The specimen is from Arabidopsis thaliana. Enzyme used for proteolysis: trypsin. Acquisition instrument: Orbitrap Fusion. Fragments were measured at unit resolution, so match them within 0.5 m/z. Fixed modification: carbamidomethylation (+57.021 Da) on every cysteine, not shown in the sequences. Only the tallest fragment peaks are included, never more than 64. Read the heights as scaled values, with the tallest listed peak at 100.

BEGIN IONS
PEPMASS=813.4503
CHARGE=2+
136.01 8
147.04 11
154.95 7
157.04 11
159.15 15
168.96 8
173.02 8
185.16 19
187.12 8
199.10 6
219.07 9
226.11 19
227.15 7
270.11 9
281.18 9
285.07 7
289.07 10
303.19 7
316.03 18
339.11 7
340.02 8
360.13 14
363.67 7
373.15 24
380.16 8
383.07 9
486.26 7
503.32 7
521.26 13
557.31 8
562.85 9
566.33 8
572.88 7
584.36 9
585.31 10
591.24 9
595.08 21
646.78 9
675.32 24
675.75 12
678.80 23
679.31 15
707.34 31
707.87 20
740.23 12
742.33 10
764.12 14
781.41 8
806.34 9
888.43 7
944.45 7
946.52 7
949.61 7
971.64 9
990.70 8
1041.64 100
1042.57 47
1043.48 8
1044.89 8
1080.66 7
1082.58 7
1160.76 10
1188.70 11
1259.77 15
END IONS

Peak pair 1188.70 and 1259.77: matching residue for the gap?
The two peaks differ by 71.07; this matches alanine (A), residue mass 71.04.

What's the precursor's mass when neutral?
From (m/z − 1.00728) × 2 we get 1624.886 Da.

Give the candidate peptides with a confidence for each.
#1 VIGPAM[+15.9949]PSAELLAAAAK [0.99]

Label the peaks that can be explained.
y1 (147.04); y3 (289.07); y4 (360.13); y10 (944.45); y11 (1041.64); y11 2+ (521.26); y12 (1188.70); y12 2+ (595.08); y13 (1259.77); y14 2+ (678.80); y15 2+ (707.34); y16 2+ (764.12); b3 (270.11); b6 (585.31); b11 (1082.58); a2 (185.16); a4 (339.11); a6 (557.31); y11 isotope (1042.57)

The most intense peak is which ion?
You are looking at y11 at m/z 1041.64, which corresponds to the last 11 residues (PSAELLAAAAK), charge 1+.

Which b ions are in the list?
b3, b6 and b11.